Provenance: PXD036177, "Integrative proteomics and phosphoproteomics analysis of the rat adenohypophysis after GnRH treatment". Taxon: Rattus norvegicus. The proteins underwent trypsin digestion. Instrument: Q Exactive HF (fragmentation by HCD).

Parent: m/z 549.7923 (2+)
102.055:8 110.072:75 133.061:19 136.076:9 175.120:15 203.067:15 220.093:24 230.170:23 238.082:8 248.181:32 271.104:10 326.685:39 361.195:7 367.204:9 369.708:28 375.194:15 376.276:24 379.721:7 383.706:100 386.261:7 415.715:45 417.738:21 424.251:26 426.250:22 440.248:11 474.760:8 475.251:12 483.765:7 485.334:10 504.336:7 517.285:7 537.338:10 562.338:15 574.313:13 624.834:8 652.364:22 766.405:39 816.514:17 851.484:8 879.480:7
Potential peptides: {"(tmt)-GHLDNISN": "secure, 99%"}
Elemental formula: C43[13C]4H76N13[15N]O16 | Monoisotopic mass: 1097.5668 Da | Error: +2.9 ppm | Share of listed intensity explained: 56% | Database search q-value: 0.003 | Protein: Aconitate hydratase, mitochondrial (Aco2, Q9ER34) | Position in protein: 608-615 | Stretches of unproven order: G1-H2
Interpreted peaks:
102.055 8 n/a
110.072 75 Imm-H
133.061 19 y1
136.076 9 n/a
175.120 15 n/a
203.067 15 y2-NH3
220.093 24 y2
230.170 23 intact tag
238.082 8 n/a
248.181 32 n/a
271.104 10 n/a
326.685 39 b4^2
361.195 7 n/a
367.204 9 n/a
369.708 28 n/a
375.194 15 b5-NH3^2
376.276 24 n/a
379.721 7 n/a
383.706 100 b5^2
386.261 7 n/a
415.715 45 n/a
417.738 21 n/a
424.251 26 b2
426.250 22 n/a
440.248 11 b6^2
474.760 8 b7-H2O^2
475.251 12 b7-NH3^2
483.765 7 b7^2
485.334 10 n/a
504.336 7 n/a
517.285 7 n/a
537.338 10 b3
562.338 15 n/a
574.313 13 n/a
624.834 8 n/a
652.364 22 b4
766.405 39 b5
816.514 17 n/a
851.484 8 n/a
879.480 7 n/a